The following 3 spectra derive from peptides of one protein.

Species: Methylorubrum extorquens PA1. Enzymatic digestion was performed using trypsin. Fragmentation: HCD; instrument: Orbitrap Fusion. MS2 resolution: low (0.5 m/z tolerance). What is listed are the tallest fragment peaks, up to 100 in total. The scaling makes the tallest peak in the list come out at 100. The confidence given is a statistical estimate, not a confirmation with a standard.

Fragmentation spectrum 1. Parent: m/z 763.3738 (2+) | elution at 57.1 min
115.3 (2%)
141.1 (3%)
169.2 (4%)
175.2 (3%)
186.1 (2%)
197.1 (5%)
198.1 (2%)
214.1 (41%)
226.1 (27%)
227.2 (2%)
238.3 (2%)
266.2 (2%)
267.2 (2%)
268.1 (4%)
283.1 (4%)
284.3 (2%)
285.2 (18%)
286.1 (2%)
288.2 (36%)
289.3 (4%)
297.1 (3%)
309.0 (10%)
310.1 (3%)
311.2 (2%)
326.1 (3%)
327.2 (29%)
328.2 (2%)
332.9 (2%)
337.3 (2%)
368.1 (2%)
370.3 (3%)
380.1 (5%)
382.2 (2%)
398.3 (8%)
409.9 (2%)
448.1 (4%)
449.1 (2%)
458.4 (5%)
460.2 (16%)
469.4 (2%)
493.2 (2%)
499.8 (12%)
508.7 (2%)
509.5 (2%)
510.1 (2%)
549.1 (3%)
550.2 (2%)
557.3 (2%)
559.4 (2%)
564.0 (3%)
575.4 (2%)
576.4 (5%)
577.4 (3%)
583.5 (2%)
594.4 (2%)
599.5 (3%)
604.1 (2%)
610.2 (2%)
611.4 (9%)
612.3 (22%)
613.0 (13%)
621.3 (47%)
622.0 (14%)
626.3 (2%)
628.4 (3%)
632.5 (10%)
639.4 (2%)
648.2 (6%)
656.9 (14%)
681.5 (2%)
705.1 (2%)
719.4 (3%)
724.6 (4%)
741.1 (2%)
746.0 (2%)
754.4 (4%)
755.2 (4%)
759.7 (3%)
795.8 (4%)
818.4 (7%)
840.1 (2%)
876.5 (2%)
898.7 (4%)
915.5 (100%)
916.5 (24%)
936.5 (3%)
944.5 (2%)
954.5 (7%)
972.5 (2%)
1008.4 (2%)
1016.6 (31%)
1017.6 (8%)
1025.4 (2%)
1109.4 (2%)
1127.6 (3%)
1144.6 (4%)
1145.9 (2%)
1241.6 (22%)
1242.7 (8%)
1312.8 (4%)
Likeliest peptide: VNAPQTPWGDGDLR (99%)
Marked peaks: 175.2 is y1, 197.1 is b2-17, 214.1 is b2, 268.1 is b3-17, 285.2 is b3, 288.2 is y2, 458.4 is y8^2, 460.2 is y4, 499.8 is y9-18^2, 557.3 is y5-18, 594.4 is b6-17, 611.4 is b6, 612.3 is y11-18^2, 621.3 is y11^2, 632.5 is y6, 656.9 is y12^2, 754.4 is precursor-18^2, 818.4 is y7, 876.5 is b8-18, 915.5 is y8, 916.5 is y8 M+1, 1016.6 is y9, 1017.6 is y9 M+1, 1127.6 is y10-17, 1144.6 is y10, 1241.6 is y11, 1242.7 is y11 M+1

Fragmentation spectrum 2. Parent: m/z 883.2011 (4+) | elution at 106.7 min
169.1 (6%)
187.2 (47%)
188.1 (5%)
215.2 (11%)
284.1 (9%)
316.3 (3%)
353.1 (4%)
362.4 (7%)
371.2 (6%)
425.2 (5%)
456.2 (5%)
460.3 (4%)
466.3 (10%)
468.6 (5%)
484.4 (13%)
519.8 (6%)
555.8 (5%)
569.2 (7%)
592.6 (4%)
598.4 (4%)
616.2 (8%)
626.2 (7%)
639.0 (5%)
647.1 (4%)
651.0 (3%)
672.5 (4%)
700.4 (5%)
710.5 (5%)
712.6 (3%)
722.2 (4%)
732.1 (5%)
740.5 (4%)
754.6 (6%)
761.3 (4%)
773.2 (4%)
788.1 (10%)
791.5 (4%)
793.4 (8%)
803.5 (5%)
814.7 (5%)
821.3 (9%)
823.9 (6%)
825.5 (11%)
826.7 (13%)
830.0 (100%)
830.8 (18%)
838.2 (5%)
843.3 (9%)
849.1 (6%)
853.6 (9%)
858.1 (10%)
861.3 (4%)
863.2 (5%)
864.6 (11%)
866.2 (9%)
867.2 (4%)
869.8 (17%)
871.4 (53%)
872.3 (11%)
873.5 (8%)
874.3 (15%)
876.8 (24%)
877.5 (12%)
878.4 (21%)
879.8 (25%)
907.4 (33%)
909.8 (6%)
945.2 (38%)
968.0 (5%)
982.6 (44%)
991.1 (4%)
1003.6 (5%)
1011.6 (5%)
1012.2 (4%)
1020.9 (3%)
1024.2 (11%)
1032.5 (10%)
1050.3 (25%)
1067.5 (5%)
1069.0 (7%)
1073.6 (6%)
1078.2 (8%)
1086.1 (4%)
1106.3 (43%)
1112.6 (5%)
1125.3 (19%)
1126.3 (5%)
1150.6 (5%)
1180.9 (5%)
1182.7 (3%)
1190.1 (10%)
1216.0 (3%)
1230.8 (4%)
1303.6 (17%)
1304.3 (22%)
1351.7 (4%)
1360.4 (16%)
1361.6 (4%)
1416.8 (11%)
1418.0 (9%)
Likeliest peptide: TLPADSLILDLEDAVSMEEKELARDQVC(+57.02)AAVK (99%)
Marked peaks: 187.2 is a2, 215.2 is b2, 284.1 is a3, 371.2 is y4-17, 616.2 is y11^2, 869.8 is y23^3, 907.4 is y24^3, 945.2 is y25^3, 982.6 is y17^2, 1032.5 is y18^2, 1050.3 is y28^3, 1086.1 is b20^2, 1106.3 is y30^3, 1125.3 is y20^2, 1150.6 is b21^2, 1230.8 is y11, 1303.6 is y23^2, 1360.4 is y24^2, 1416.8 is y25^2

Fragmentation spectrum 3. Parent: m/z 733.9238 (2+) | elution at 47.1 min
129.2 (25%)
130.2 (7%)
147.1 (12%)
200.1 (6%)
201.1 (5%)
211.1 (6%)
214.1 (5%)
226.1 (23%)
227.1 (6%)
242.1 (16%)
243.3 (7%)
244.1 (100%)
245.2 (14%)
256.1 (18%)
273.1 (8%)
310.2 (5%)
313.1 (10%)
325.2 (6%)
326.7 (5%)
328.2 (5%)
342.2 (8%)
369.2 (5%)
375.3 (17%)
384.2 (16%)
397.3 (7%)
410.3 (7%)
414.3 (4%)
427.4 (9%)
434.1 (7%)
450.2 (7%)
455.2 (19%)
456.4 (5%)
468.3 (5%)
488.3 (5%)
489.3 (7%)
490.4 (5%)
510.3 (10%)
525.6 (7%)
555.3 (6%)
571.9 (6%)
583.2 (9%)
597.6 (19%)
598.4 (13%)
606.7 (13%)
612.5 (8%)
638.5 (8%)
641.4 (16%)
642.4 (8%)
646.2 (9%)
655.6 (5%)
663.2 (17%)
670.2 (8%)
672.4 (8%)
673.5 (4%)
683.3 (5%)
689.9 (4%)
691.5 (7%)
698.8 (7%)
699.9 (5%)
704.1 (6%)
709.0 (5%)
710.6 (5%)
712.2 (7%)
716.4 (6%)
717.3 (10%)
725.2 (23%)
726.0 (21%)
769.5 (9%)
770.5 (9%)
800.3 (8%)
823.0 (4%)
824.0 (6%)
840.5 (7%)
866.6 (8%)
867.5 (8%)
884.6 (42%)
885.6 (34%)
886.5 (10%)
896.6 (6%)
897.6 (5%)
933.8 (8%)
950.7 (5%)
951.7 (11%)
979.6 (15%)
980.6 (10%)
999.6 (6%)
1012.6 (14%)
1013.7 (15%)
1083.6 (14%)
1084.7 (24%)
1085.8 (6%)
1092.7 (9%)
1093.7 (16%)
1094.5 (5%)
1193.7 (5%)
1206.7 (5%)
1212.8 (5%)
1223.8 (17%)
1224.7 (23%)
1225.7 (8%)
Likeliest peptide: AAIQAKPDAILMPK (99%)
Marked peaks: 129.2 is y1-18, 147.1 is y1, 226.1 is y2-18, 244.1 is y2, 256.1 is b3, 375.3 is y3, 384.2 is b4, 427.4 is a5, 455.2 is b5, 456.4 is b5 M+1, 488.3 is y4, 583.2 is b6, 606.7 is y11^2, 672.4 is y6, 673.5 is y6 M+1, 725.2 is precursor-18^2, 769.5 is y7-18, 867.5 is y8-17, 884.6 is y8, 979.6 is b10, 980.6 is b10 M+1, 1012.6 is y9, 1083.6 is y10, 1092.7 is b11, 1193.7 is y11-18, 1206.7 is b12-17, 1223.8 is b12

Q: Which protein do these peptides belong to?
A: CoA ester lyase (BK022_19255, A0A1S1P2F1).

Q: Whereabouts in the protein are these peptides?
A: TLPADSLILDLEDAVSMEEKELARDQVCAAVK (26-57), VNAPQTPWGDGDLR (70-83), AAIQAKPDAILMPK (84-97).

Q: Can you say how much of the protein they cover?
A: The peptides cover 60 of the 296 residues, i.e. 20%.